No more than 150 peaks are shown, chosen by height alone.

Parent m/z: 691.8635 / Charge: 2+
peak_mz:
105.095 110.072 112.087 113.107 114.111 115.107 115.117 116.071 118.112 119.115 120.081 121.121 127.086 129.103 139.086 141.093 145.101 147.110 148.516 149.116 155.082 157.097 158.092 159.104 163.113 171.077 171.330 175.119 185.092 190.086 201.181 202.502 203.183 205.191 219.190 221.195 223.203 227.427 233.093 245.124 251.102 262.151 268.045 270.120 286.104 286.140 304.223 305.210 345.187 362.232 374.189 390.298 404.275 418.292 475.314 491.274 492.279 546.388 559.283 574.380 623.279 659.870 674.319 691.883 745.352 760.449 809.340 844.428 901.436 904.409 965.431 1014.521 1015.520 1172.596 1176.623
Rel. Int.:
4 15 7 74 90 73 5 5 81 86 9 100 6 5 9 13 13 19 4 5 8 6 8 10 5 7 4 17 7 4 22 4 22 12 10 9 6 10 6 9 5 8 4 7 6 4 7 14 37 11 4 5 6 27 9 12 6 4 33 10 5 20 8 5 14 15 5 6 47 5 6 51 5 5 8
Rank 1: (+304.21)-IGVADVDM(+15.99)SR
Certainty: 99%
Other contenders: none
Modifications: an iTRAQ 8-plex tag on the N-terminus and oxidation on M8 | Formula: C50[13C]7H99N16[15N]O20S | Calculated mass: 1381.7178 Da | Intensity explained: 63% | Backbone bonds with an ion: 6 of 9 | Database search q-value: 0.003 | Protein: SPRY domain-containing protein 4 (SPRYD4, A0A452FHH4) | Position in protein: 102-111 | Organism: Capra hircus | Neutral mass: 1381.712 Da | Residues the ladder does not order: A4-D5, V6-M8
Fragment annotation: 112.087 -> immonium R-NH3; 113.107 -> reporter ion; 114.111 -> reporter ion; 115.107 -> reporter ion; 115.117 -> reporter ion; 118.112 -> reporter ion; 119.115 -> reporter ion; 121.121 -> reporter ion; 158.092 -> y1-NH3+; 175.119 -> y1+; 245.124 -> y2-NH3+; 262.151 -> y2+; 305.210 -> whole tag; 345.187 -> y3-CH4SO+; 390.298 -> a1+; 418.292 -> b1+; 475.314 -> b2+; 546.388 -> a3+; 559.283 -> y5-CH4SO+; 574.380 -> b3+; 623.279 -> y5+; 760.449 -> b5+; 809.340 -> y7+; 901.436 -> y9-CH4SO+; 965.431 -> y9+

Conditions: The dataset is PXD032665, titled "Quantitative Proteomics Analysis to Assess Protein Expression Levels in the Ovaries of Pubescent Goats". The sample under study is from Capra hircus. Protein digestion was performed with trypsin. Recorded on Q Exactive HF.